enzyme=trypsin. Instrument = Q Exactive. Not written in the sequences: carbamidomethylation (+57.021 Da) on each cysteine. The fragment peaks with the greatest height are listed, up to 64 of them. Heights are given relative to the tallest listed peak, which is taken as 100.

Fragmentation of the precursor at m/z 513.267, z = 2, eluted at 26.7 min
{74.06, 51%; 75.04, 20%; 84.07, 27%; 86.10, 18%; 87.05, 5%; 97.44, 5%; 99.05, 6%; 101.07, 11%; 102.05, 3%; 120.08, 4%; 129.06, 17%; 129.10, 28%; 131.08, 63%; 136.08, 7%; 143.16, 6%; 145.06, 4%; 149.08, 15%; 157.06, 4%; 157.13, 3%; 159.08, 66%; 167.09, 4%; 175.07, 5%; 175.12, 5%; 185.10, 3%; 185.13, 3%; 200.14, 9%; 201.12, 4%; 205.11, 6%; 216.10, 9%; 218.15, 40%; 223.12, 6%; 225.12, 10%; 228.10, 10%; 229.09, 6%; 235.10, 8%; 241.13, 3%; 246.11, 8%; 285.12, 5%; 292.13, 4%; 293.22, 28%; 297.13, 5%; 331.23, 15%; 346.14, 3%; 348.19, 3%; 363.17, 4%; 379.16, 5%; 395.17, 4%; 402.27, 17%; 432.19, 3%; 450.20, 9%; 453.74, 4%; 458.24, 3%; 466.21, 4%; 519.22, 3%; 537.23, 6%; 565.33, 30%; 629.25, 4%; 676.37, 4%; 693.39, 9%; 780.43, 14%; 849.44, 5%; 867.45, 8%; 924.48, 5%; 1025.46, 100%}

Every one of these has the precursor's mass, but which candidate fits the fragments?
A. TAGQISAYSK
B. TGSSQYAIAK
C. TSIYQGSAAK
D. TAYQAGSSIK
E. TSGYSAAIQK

B; TGSSQYAIAK. Series b and y, matched ions: 1 for A, 10 for B, 2 for C, 1 for D and 3 for E.

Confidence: 0.99
Labelled peaks:
m/z 74.06: a1
m/z 86.10: immonium L/I
m/z 129.10: y1-H2O
m/z 136.08: immonium Y
m/z 159.08: b2
m/z 200.14: y2-H2O
m/z 201.12: y2-NH3
m/z 218.15: y2
m/z 228.10: b3-H2O
m/z 246.11: b3
m/z 331.23: y3
m/z 348.19: int. YAI
m/z 363.17: int. QYA
m/z 379.16: int. SQY
m/z 402.27: y4
m/z 450.20: int. SQYA
m/z 453.74: y9-H2O++
m/z 565.33: y5
m/z 676.37: y6-NH3
m/z 693.39: y6
m/z 780.43: y7
m/z 849.44: y8-H2O
m/z 867.45: y8
m/z 924.48: y9